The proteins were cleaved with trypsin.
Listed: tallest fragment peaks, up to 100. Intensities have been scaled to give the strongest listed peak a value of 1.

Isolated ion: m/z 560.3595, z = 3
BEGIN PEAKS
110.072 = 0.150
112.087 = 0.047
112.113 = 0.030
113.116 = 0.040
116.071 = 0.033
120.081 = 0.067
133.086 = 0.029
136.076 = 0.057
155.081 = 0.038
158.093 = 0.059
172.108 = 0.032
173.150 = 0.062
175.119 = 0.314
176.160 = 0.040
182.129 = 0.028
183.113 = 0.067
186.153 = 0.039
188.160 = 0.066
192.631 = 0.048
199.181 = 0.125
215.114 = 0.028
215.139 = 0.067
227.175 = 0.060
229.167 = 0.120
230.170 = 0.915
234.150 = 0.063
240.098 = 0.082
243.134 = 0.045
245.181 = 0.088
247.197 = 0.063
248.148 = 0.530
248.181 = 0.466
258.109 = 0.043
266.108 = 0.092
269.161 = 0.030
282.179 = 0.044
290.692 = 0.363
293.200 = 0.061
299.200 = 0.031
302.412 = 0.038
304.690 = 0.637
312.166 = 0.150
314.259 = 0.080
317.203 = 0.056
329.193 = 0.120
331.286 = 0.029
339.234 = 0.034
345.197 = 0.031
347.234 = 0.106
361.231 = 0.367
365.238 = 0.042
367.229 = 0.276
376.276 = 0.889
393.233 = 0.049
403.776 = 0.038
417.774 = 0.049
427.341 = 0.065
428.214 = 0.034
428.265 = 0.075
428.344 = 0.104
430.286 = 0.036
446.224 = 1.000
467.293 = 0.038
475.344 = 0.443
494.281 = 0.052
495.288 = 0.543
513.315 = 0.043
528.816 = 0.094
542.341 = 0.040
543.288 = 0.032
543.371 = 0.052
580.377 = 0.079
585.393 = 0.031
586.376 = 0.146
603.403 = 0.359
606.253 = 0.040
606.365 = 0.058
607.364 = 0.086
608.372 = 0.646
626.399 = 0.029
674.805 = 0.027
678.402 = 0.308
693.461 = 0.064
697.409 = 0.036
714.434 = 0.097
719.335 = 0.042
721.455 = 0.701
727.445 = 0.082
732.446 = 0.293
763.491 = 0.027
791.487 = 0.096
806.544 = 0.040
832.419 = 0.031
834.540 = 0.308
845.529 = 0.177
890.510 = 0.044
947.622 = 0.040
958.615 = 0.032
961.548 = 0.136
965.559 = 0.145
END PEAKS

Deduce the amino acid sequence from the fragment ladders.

The uncharged mass of the precursor at m/z 560.3595 (3+) is 1678.057 Da.

y series, read from the C-terminus, starting from water plus a proton (19.018):
y1 376.276: +357.258 = K(+229.16)
y2 475.344: +99.068 = V
y3 603.403: +128.059 = Q
y4 732.446: +129.043 = E
y5 845.529: +113.083 = L/I
y6 958.615: +113.086 = L/I
Delta mass, final y ion to intact peptide (MH+): 720.45 = a gap (residues unknown)

b series, N-terminal end first, starting from the mass of a proton (1.007):
b1 367.229: +366.222 = H with the terminal +229.16
b2 495.288: +128.059 = Q
b3 608.372: +113.084 = L/I
b4 721.455: +113.083 = L/I
b5 834.540: +113.085 = L/I
b6 947.622: +113.082 = L/I

The peptide that matches is [+229.1629]-HQLLIIEQVK[+229.1629], with a calculated mass of 1678.055 Da. The mass differences alone cannot distinguish L from I.

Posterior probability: 99%
What each peak is: 376.276 (y1), 475.344 (y2), 603.403 (y3), 732.446 (y4), 845.529 (y5), 958.615 (y6), 367.229 (b1), 495.288 (b2), 248.148 (b2++), 608.372 (b3), 304.690 (b3++), 721.455 (b4), 361.231 (b4++), 834.540 (b5), 417.774 (b5++), 947.622 (b6), 585.393 (y3-H2O), 586.376 (y3-NH3), 714.434 (y4-H2O), 339.234 (a1), 467.293 (a2), 580.377 (a3), 693.461 (a4), 806.544 (a5), 199.181 (internal LL-CO), 215.139 (internal IE-CO), 227.175 (internal LL), 240.098 (internal EQ-H2O), 243.134 (internal IE), 258.109 (internal EQ), 110.072 (immonium H), 230.170 (cleaved tag)